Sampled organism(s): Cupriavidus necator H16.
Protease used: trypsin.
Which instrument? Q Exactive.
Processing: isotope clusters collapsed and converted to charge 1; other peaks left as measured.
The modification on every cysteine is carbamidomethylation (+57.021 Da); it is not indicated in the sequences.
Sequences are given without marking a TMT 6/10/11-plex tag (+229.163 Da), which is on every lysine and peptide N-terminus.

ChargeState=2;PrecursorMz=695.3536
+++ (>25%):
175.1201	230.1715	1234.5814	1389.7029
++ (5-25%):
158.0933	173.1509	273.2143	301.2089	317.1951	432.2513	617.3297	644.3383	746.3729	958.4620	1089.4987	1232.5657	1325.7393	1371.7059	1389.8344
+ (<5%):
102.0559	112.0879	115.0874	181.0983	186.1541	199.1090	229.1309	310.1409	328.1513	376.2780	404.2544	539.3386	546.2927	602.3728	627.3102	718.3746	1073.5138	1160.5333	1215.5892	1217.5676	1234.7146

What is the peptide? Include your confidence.
  AMGGAEPTEAAR: 0.99

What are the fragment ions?
1389.7029 (precursor); 230.1715 (cleaved tag); 175.1201 (y1); 746.3729 (b6); 644.3383 (y6); 301.2089 (b1); 1089.4987 (y11); 617.3297 (b5); 317.1951 (y3); 273.2143 (a1); 958.4620 (y10); 158.0933 (y1-NH3); 432.2513 (b2); 627.3102 (y6-NH3); 102.0559 (E immonium); 546.2927 (b4); 1073.5138 (b9); 328.1513 (int. EPT); 229.1309 (y2-NH3); 1215.5892 (b11); 718.3746 (a6); 404.2544 (a2); 310.1409 (int. EPT-H2O); 112.0879 (R-NH3 immonium)

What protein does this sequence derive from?
Tetratricopeptide repeat protein (H16_A3629, Q0K5N5), residues 443 to 454.

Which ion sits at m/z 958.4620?
The signal at m/z 958.4620 corresponds to y10, namely the last 10 residues (GGAEPTEAAR), charge 1+.

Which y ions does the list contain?
y1, y3, y6, y10 and y11.

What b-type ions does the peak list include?
b1, b2, b4, b5, b6, b9 and b11.